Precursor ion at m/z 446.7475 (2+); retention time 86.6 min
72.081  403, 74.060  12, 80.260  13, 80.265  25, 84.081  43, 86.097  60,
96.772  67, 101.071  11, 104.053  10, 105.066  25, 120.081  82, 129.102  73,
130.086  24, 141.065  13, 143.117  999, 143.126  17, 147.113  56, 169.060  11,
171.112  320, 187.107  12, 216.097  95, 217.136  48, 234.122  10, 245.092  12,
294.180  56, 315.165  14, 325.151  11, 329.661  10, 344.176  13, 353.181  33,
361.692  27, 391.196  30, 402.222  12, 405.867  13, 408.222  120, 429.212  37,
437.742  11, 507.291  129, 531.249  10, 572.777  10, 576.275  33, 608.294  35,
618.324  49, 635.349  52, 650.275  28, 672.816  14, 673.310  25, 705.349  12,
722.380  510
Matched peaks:
| m/z | ion |
|---|---|
| 147.113 | y1 +K |
| 294.180 | y2 +F |
| 408.222 | y3 +N |
| 507.291 | y4 +V |
| 635.349 | y5 +Q |
| 722.380 | y6 +S |
| 361.692 | y6 2+ |
| 171.112 | b2 +AV |
| 129.102 | y1-H2O |
| 130.086 | y1-NH3 |
| 391.196 | y3-NH3 |
| 618.324 | y5-NH3 |
| 705.349 | y6-NH3 |
| 353.181 | y6-NH3 2+ |
| 402.222 | y7-H2O 2+ |
| 143.117 | a2 |
| 437.742 | p-H2O 2+ |
| 187.107 | internal VS |
| 216.097 | internal SQ |
| 315.165 | internal VSQ |
| 72.081 | V immonium |
| 84.081 | K-NH3 immonium |
| 101.071 | Q immonium |
| 120.081 | F immonium |
Candidate peptides:
1. AVSQVNFK 0.99
Modified residues: none
Calculated mass: 891.4814 Da
Cleavages seen: 6 of 7
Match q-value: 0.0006
Neutral mass: 891.480 Da
Stretches of unproven order: A1-V2

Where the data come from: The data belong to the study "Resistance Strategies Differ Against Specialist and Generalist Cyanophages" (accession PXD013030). Sample conditions: organism: Synechococcus; treatment: cyanophage infection. Digested with trypsin. For these measurements the instrument was Q Exactive and fragmentation was done by HCD.